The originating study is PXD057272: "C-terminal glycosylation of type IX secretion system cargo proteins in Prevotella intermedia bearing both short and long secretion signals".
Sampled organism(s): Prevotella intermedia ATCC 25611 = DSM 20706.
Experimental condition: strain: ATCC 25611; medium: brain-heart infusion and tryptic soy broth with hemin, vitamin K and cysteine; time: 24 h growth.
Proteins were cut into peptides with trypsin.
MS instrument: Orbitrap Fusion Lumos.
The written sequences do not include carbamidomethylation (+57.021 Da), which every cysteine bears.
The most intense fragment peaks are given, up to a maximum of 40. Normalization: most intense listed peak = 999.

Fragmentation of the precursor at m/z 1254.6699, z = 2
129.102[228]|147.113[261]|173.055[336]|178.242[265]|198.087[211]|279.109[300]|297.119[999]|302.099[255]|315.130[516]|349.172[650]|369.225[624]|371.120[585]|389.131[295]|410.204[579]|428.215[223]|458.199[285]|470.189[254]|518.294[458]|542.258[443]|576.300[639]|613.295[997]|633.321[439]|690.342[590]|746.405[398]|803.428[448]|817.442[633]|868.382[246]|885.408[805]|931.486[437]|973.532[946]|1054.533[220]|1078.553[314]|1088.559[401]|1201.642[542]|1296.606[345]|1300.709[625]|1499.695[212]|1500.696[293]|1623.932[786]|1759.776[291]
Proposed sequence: (+26.02)-GGSSLNASNAPLIVIDGVALDNTGVK 90%
Modifications: an acetaldehyde adduct on the N-terminus
Calculated mass: 2507.3231 Da
Cleavages seen: 14 of 25
Ions assigned:
mz,ion
147.113,y1 +K
518.294,y5
633.321,y6 +D
746.405,y7 +L
817.442,y8 +A
973.532,y10 +GV
1088.559,y11 +D
1201.642,y12 +I
1300.709,y13 +V
1623.932,y16 +PLI
315.130,b4
428.215,b5 +L
542.258,b6 +N
613.295,b7 +A
885.408,b10 +SNA
129.102,y1-H2O
297.119,b4-H2O
410.204,b5-H2O
868.382,b10-NH3
173.055,int. DG